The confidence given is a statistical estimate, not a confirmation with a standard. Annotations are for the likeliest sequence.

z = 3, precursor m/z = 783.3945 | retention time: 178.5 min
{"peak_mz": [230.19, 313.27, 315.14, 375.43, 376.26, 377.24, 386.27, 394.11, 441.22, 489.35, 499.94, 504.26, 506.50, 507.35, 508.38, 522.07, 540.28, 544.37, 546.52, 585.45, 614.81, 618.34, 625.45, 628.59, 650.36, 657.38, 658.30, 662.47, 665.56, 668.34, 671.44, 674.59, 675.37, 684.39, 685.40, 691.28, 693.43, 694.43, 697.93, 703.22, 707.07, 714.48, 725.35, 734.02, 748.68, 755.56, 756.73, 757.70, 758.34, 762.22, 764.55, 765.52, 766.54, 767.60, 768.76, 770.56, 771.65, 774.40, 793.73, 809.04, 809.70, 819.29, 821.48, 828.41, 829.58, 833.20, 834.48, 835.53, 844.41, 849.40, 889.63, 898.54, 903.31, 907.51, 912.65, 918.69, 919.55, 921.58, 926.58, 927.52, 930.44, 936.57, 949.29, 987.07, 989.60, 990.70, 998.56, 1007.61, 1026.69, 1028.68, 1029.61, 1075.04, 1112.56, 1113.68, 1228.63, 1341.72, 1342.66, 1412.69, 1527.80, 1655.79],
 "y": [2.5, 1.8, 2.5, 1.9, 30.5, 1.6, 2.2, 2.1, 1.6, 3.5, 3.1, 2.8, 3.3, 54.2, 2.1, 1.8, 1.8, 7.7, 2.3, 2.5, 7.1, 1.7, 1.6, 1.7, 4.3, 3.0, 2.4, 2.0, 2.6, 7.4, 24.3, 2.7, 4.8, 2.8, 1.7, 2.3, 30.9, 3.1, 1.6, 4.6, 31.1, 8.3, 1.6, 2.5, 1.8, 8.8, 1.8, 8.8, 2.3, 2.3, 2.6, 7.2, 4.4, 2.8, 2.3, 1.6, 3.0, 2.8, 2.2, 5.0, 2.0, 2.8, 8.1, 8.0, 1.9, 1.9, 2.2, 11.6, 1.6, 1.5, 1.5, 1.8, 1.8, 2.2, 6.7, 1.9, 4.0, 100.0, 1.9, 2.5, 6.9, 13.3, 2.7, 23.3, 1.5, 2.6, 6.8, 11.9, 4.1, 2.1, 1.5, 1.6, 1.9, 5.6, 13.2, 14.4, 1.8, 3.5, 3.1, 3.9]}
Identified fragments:
  376.26 y1+
  377.24 y1+ isotope
  489.35 y2-H2O+
  504.26 y6++
  507.35 y2+
  508.38 y2+ isotope
  544.37 b3+
  614.81 b8++
  662.47 b9-H2O++
  671.44 b9++
  693.43 y3+
  694.43 y3+ isotope
  707.07 b10++
  755.56 b11-H2O++
  757.70 y10++
  764.55 b11++
  821.48 y4+
  828.41 b12++
  835.53 b5+
  919.55 y5-NH3+
  921.58 b13++
  936.57 y5+
  987.07 b14++
  998.56 b6+
  1007.61 y6+
  1113.68 b7+
  1228.63 b8+
  1341.72 b9+
  1342.66 b9+ isotope
  1412.69 b10+
  1527.80 b11+
  1655.79 b12+
Possible peptides: {"[TMT6plex]-NSLYQYDDIADQWMK[TMT6plex]": "99%"}
Modifications: a TMT 6/10/11-plex tag on the N-terminus and a TMT 6/10/11-plex tag on K15
Chemical formula: C100[13C]8H160N22[15N]2O32S
Error: +2.4 ppm
Intensity explained: 71%
Bonds covered: 11 of 14
Protein match: Kelch repeat and BTB domain-containing protein 8 (KBTBD8, Q8NFY9)
Measured neutral mass: 2347.162 Da
Order not fixed by the main ion series: N1-L3, Y4-Q5

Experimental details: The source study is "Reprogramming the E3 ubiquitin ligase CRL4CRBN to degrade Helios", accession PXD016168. The sample derives from Homo sapiens. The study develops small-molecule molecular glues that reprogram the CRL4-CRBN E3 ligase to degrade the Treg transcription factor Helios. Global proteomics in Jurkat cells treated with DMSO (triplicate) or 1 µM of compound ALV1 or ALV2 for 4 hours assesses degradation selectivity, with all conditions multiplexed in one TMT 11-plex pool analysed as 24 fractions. Recorded for this sample: run type: fraction series; strain: Jurkat; material: cells; health: T-cell acute lymphoblastic leukemia cell line; time: 4 hours; tmt channels: vehicle (DMSO) x3, ALV1 1 µM, ALV2 1 µM; fraction: 8. The protease used was trypsin. MS/MS on Orbitrap Fusion Lumos, fragmentation by CID. Fragments were measured at unit resolution, so match them within 0.5 m/z.